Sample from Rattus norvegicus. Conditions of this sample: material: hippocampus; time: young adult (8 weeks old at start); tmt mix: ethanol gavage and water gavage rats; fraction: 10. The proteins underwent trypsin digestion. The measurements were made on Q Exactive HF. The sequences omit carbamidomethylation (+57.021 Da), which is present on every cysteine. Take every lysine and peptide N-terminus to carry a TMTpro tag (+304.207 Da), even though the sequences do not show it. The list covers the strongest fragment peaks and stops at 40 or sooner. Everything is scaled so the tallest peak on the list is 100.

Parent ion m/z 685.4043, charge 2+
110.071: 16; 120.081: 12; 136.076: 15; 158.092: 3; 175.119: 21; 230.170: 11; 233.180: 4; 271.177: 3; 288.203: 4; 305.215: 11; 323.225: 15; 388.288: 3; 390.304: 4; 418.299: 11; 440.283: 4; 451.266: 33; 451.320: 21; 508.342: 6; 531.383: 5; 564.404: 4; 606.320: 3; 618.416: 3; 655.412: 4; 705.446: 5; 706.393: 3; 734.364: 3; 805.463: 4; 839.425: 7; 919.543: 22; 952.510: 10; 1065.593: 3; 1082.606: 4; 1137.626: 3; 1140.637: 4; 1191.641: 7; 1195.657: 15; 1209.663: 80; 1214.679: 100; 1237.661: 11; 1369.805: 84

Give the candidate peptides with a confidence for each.
LISSVDYLR
Reliability: 0.99

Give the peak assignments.
136.08: imm. Y
158.09: y1-NH3
175.12: y1
271.18: y2-NH3
288.20: y2
305.22: intact tag
390.30: a1
418.30: b1
451.27: y3
531.38: b2
618.42: b3
705.45: b4
839.43: y7
919.54: b6
952.51: y8
1082.61: b7
1369.81: precursor

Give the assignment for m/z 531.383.
Peak m/z 531.383 -> b2: the first 2 residues (LI), charge 1+.